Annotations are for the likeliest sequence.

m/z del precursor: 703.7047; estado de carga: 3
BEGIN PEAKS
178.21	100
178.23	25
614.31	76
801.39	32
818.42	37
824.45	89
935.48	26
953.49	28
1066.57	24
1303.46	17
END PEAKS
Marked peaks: y6 614.31; y8 824.45; y9 953.49; y10 1066.57; b7 801.39; y9-H2O 935.48
First choice: KGQEVC(+57.02)VK(+114.04)IEPIPGESPK, 0.85
Modifications: carbamidomethylation on C6 and a diglycine remnant of ubiquitin on K8
Molecular formula: C91H153N25O30S
Calculated mass: 2108.0936 Da
Explained intensity: 61%
Taxon: Homo sapiens

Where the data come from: Sample species: Homo sapiens. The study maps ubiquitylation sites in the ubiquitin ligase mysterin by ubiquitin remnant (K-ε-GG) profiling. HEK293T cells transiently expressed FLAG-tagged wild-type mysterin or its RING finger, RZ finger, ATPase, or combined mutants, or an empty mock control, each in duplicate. Experimental condition: strain: HEK293T; material: cells; genotype: mysterin wild type overexpression; extract: K-ε-GG ubiquitin remnant peptide enrichment. Protease for the digest: trypsin. How were the spectra acquired? On Orbitrap Fusion Lumos, using HCD.